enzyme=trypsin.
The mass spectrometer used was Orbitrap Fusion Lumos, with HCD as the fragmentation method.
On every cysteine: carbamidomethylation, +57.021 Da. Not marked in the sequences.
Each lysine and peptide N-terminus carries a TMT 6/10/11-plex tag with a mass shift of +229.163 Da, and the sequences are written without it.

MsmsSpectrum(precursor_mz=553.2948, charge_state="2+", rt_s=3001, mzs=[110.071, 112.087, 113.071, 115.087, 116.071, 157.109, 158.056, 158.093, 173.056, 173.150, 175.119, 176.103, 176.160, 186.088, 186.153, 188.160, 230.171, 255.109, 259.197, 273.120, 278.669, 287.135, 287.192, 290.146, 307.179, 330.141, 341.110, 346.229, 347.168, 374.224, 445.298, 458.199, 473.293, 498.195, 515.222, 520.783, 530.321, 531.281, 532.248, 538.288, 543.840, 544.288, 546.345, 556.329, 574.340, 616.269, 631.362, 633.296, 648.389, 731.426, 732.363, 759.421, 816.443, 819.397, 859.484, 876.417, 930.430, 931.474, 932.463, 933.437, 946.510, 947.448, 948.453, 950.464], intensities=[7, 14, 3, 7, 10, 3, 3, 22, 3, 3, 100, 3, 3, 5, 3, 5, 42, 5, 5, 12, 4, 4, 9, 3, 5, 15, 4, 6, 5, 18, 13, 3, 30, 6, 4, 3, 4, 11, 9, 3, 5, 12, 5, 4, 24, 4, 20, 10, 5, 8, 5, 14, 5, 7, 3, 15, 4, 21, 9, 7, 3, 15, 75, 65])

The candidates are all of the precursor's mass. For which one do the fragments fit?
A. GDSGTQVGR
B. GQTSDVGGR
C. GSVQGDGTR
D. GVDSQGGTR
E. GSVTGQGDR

E: GSVTGQGDR. The number of matched b and y ions is 4 for A, 4 for B, 8 for C, 4 for D and 15 for E.

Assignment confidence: 0.99
Ion assignments: 112.087 -> immonium R-NH3; 157.109 -> y1-H2O+; 158.093 -> y1-NH3+; 173.056 -> int. GD; 175.119 -> y1+; 186.088 -> int. GQ; 230.171 -> intact tag; 259.197 -> a1+; 273.120 -> y2-NH3+; 287.135 -> int. TGQ; 287.192 -> b1+; 290.146 -> y2+; 330.141 -> y3-NH3+; 346.229 -> a2+; 347.168 -> y3+; 374.224 -> b2+; 445.298 -> a3+; 458.199 -> y4-NH3+; 473.293 -> b3+; 515.222 -> y5-NH3+; 532.248 -> y5+; 544.288 -> parent-H2O++; 546.345 -> a4+; 556.329 -> b4-H2O+; 574.340 -> b4+; 616.269 -> y6-NH3+; 631.362 -> b5+; 633.296 -> y6+; 731.426 -> a6+; 732.363 -> y7+; 759.421 -> b6+; 816.443 -> b7+; 819.397 -> y8+; 931.474 -> b8+; 932.463 -> b8+ 13C